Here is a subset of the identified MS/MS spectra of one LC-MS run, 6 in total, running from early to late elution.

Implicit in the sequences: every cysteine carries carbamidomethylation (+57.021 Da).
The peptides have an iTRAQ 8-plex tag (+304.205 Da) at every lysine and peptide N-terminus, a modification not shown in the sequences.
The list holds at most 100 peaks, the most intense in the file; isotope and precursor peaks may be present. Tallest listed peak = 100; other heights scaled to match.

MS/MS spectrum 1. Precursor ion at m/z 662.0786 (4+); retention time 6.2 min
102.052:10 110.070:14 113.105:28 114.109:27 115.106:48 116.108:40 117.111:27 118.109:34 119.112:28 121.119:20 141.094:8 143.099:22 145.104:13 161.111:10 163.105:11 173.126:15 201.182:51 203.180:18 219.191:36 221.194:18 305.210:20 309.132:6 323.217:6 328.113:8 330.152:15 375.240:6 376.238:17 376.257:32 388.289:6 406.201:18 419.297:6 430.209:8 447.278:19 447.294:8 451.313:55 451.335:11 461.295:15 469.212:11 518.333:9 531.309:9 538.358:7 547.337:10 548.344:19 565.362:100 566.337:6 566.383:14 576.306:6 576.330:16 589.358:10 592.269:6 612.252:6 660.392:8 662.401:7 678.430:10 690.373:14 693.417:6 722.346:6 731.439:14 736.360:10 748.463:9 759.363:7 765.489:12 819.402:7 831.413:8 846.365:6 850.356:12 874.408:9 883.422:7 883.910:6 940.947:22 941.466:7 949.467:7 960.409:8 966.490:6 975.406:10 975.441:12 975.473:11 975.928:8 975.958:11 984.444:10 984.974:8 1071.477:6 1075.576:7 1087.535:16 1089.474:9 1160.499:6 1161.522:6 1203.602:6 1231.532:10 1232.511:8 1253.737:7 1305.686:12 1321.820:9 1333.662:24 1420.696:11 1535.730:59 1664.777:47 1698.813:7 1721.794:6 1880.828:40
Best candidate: AAENTQREESDETDSLNK
Reliability: confident, 99%
Modifications: only the fixed ones; Calculated monoisotopic mass: 2644.3038 Da; Matched intensity: 50%; Bonds covered: 14 of 17; Protein match: Molybdate transporter (Ahy_B09g094754, A0A444XCQ8); Taxon: Arachis hypogaea; Residues the ladder does not order: T5-R7
Identified fragments: 113.105 tag reporter | 114.109 tag reporter | 115.106 tag reporter | 116.108 tag reporter | 117.111 tag reporter | 118.109 tag reporter | 119.112 tag reporter | 121.119 tag reporter | 376.257 b1 | 419.297 a2 | 447.294 b2 | 451.313 y1 | 548.344 a3 | 565.362 y2 | 576.330 b3 | 690.373 b4 | 748.463 y4-NH3 | 759.363 b11-H2O++ | 765.489 y4 | 874.408 b13-H2O++ | 883.422 b13++ | 975.441 b15-H2O++ | 975.928 b15-NH3++ | 984.444 b15++ | 1075.576 b7 | 1089.474 b17-NH3++ | 1333.662 b9 | 1420.696 b10 | 1535.730 b11 | 1664.777 b12 | 1880.828 b14

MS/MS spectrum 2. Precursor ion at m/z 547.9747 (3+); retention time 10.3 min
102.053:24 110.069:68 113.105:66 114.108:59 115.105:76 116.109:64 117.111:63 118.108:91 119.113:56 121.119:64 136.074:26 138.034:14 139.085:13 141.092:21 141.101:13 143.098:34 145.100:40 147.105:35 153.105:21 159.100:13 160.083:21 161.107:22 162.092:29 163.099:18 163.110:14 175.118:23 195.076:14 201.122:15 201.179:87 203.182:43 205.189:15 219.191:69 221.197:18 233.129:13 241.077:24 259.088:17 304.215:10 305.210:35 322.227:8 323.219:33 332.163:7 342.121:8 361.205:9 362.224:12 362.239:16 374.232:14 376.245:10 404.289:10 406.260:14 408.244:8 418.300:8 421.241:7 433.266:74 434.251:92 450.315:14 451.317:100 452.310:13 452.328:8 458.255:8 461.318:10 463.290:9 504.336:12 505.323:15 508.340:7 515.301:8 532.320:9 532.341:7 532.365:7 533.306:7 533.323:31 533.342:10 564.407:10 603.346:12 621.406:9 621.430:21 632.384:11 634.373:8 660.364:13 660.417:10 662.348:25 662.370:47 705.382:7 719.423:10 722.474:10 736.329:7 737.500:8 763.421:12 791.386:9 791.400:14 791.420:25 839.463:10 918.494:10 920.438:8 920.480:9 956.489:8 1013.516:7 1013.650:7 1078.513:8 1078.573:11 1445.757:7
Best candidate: EVEEETGIK
Reliability: confident, 99%
Modifications: only the fixed ones; Calculated monoisotopic mass: 1640.9082 Da; Matched intensity: 41%; Bonds covered: 8 of 8; Residues the ladder does not order: none
Identified fragments: 113.105 tag reporter | 114.108 tag reporter | 115.105 tag reporter | 116.109 tag reporter | 117.111 tag reporter | 118.108 tag reporter | 119.113 tag reporter | 121.119 tag reporter | 305.210 intact tag | 406.260 a1 | 434.251 b1 | 451.317 y1 | 505.323 a2 | 533.323 b2 | 564.407 y2 | 621.430 y3 | 634.373 a3 | 662.370 b3 | 722.474 y4 | 791.400 b4 | 920.438 b5 | 1078.513 b7

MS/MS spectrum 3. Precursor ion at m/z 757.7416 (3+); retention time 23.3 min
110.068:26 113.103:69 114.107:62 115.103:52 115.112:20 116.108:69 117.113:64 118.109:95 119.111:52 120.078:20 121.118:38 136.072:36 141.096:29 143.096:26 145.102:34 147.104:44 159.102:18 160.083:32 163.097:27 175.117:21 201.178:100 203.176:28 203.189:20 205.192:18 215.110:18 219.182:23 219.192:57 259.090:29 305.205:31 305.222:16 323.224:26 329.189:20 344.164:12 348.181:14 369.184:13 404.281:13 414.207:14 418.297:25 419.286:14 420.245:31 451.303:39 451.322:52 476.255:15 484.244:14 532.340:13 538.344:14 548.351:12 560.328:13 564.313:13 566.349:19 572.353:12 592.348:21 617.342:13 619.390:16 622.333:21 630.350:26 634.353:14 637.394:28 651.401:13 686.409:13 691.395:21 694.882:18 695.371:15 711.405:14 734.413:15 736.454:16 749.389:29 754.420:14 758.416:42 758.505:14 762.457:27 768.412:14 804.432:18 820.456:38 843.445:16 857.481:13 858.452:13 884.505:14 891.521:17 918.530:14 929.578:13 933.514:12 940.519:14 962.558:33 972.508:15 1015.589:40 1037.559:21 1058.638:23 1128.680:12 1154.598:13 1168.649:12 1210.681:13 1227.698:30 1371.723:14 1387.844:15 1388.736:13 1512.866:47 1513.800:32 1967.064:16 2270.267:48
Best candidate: RQLLNESNEFVADK
Reliability: probable, 90%
Modifications: only the fixed ones; Calculated monoisotopic mass: 2270.2480 Da; Matched intensity: 30%; Bonds covered: 8 of 13; Residues the ladder does not order: R1-N5, S7-N8
Identified fragments: 113.103 tag reporter | 114.107 tag reporter | 115.103 tag reporter | 115.112 tag reporter | 116.108 tag reporter | 117.113 tag reporter | 118.109 tag reporter | 119.111 tag reporter | 121.118 tag reporter | 451.322 y1 | 566.349 y2 | 572.353 b2-NH3 | 630.350 b8++ | 637.394 y3 | 694.882 b9++ | 736.454 y4 | 768.412 b10++ | 929.578 b5 | 1058.638 b6 | 1371.723 b9-NH3 | 1388.736 b9

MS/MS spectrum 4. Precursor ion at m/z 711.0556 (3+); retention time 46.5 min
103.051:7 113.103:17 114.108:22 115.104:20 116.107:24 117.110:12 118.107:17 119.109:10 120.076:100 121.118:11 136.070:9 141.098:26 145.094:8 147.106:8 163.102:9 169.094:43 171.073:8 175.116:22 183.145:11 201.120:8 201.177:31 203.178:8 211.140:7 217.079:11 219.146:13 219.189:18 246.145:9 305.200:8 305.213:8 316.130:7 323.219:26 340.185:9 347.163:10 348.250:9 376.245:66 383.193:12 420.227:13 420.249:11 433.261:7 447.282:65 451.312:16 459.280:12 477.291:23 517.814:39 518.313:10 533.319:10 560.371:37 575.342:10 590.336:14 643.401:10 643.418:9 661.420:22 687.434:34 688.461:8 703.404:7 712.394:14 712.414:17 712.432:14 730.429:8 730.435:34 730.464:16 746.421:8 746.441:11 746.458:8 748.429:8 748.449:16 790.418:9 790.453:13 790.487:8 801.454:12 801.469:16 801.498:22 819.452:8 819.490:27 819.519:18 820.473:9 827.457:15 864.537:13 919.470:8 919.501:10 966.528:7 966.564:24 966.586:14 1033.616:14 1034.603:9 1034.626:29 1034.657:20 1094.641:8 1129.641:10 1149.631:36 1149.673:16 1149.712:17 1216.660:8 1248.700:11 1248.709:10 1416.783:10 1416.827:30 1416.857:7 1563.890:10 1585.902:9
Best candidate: ATPLPMSPLESLASSAVR
Reliability: confident, 99%
Modifications: only the fixed ones; Calculated monoisotopic mass: 2130.1661 Da; Matched intensity: 22%; Bonds covered: 10 of 17; Residues the ladder does not order: P3-L4, P5-M6, P8-L9, A13-V17
Identified fragments: 113.103 tag reporter | 114.108 tag reporter | 115.104 tag reporter | 116.107 tag reporter | 117.110 tag reporter | 118.107 tag reporter | 119.109 tag reporter | 121.118 tag reporter | 175.116 y1 | 305.213 intact tag | 348.250 a1 | 376.245 b1 | 459.280 b2-H2O | 477.291 b2 | 590.336 y6 | 687.434 b4 | 703.404 y7 | 790.453 y8 | 919.470 y9 | 1129.641 y11 | 1216.660 y12

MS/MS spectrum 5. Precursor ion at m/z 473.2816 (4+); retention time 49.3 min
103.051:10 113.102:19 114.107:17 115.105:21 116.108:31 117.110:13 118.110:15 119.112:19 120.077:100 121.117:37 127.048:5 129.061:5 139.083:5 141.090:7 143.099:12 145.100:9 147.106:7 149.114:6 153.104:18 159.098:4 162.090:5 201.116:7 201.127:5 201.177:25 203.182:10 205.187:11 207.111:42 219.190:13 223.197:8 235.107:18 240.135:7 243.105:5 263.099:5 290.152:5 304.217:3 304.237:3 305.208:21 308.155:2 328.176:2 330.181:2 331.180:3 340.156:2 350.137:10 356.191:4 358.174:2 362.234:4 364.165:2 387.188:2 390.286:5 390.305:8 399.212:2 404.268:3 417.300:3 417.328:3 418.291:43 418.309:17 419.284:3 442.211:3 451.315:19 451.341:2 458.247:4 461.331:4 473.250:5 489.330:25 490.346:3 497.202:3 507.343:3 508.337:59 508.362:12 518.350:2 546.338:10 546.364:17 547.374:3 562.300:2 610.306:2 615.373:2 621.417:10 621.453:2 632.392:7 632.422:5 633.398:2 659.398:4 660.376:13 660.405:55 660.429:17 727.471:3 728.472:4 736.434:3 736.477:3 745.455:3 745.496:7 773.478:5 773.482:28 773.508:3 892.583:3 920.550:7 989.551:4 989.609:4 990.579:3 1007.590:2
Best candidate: LAGNLFSFDIGK
Reliability: confident, 99%
Modifications: only the fixed ones; Calculated monoisotopic mass: 1889.0872 Da; Matched intensity: 45%; Bonds covered: 10 of 11; Protein match: Leucine-rich repeat-containing N-terminal plant-type domain-containing protein (Ahy_A03g010485, A0A445DMD2); Taxon: Arachis hypogaea; Residues the ladder does not order: F8-D9
Identified fragments: 113.102 tag reporter | 114.107 tag reporter | 115.105 tag reporter | 116.108 tag reporter | 117.110 tag reporter | 118.110 tag reporter | 119.112 tag reporter | 121.117 tag reporter | 350.137 int. SFD | 356.191 int. AGNL | 390.305 a1 | 418.291 b1 | 451.315 y1 | 461.331 a2 | 489.330 b2 | 497.202 int. FSFD | 508.337 y2 | 518.350 a3 | 546.364 b3 | 621.417 y3 | 660.405 b4 | 773.482 b5 | 920.550 b6 | 1007.590 b7

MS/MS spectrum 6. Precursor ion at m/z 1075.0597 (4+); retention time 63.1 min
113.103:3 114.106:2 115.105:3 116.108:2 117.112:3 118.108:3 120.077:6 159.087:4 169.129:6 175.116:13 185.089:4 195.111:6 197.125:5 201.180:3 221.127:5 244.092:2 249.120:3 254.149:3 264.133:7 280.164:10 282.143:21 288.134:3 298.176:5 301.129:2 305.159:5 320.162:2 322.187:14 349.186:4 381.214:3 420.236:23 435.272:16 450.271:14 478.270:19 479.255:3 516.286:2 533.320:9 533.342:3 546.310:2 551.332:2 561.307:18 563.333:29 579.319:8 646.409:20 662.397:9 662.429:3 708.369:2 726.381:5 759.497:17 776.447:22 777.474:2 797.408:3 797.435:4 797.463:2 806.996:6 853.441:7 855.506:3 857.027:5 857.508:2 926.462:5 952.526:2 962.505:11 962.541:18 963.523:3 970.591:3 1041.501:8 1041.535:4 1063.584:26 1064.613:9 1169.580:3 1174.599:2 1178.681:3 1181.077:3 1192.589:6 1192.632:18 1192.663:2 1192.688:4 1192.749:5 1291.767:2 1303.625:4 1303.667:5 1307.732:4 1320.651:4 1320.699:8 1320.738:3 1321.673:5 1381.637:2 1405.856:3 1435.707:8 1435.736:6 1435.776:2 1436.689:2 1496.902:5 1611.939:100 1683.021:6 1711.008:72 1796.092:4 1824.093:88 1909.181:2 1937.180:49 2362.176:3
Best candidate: DLLIPLRELEDVIIPPSPVTFAEDQETWNVQLFR
Reliability: confident, 99%
Modifications: only the fixed ones; Calculated monoisotopic mass: 4296.2989 Da; Matched intensity: 72%; Bonds covered: 20 of 33; Residues the ladder does not order: P5-E10, P15-E23
Identified fragments: 113.103 tag reporter | 114.106 tag reporter | 115.105 tag reporter | 116.108 tag reporter | 117.112 tag reporter | 118.108 tag reporter | 175.116 y1 | 244.092 int. DQ | 264.133 int. PPS-H2O | 280.164 int. PVT-H2O | 282.143 int. PPS | 288.134 int. TW | 298.176 int. PVT | 301.129 int. WN | 305.159 y2-NH3 | 320.162 int. TFA | 322.187 y2 | 381.214 int. PSPV | 420.236 b1 | 435.272 y3 | 478.270 int. PPSPV | 516.286 int. PVTFA | 533.320 b2 | 546.310 y4-NH3 | 563.333 y4 | 579.319 int. PPSPVT | 646.409 b3 | 662.397 y5 | 759.497 b4 | 776.447 y6 | 797.463 b11-H2O++ | 962.505 y7 | 1063.584 y8 | 1174.599 y9-H2O | 1181.077 y20++ | 1192.632 y9 | 1303.625 y10-NH3 | 1320.651 y10 | 1435.707 y11 | 1496.902 b10 | 1611.939 b11 | 1711.008 b12 | 1796.092 a13 | 1824.093 b13 | 1909.181 a14 | 1937.180 b14

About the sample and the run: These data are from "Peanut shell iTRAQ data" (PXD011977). Sample source (organism): Arachis hypogaea. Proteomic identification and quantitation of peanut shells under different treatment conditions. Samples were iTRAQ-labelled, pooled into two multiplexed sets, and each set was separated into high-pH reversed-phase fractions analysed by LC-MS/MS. The sample: run type: fraction series; material: shell; extract: high-pH reversed-phase peptide fraction; itraq channels: mixed treatment conditions. Enzymatic digestion was performed using trypsin. The instrument in this experiment was TripleTOF 5600.